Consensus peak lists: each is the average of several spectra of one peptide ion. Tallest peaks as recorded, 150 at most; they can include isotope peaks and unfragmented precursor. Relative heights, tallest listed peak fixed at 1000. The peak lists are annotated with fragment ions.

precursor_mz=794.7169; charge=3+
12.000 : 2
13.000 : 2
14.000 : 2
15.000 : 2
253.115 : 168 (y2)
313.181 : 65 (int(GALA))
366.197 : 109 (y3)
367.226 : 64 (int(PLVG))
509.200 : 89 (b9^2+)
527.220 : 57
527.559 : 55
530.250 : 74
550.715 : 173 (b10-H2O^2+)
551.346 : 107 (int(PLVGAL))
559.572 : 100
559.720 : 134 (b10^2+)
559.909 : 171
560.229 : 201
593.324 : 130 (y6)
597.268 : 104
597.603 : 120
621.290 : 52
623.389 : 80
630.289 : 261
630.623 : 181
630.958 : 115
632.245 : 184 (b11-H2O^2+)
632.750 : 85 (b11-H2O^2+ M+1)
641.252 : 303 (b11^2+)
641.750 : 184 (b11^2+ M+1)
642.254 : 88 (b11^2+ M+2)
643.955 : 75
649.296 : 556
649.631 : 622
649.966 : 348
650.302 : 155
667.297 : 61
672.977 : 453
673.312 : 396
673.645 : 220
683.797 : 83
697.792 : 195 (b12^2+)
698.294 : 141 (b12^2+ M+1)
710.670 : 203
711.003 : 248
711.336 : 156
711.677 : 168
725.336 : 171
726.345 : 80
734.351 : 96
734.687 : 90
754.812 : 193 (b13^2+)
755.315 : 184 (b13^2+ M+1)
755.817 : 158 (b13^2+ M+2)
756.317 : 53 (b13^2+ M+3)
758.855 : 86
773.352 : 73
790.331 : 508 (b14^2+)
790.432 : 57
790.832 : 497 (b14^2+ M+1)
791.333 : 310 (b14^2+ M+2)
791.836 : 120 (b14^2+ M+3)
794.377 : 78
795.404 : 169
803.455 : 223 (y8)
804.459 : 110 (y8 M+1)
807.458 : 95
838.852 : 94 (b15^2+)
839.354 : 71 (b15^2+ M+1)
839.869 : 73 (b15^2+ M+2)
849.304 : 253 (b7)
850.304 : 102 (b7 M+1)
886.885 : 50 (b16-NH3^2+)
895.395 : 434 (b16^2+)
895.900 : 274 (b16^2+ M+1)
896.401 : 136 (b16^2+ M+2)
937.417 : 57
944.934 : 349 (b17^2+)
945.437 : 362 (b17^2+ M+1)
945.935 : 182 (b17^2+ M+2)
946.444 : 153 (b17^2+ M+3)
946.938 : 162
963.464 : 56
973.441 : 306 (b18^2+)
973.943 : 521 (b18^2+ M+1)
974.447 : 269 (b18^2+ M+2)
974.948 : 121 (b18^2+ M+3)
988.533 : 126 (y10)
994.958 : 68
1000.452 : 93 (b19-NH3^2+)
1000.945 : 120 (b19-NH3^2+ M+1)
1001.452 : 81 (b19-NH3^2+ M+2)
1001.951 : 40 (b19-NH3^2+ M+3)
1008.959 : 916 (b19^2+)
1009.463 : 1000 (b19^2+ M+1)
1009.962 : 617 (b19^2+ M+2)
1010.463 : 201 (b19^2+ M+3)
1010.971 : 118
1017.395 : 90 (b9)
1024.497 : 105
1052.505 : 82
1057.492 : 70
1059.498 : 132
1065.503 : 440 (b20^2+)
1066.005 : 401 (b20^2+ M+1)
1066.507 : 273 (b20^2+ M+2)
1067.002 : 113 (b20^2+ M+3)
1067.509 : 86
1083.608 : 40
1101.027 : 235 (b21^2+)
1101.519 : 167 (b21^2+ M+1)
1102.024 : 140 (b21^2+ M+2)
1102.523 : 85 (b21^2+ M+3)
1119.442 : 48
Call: NDHEHSEPATYINAPLVGALAY, 0.99
Modified residues: none | Elemental formula: C106H156N28O35 | Bonds covered: 14 of 21

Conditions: The sample material stems from Zea mays. Precursor fragmentation: CID.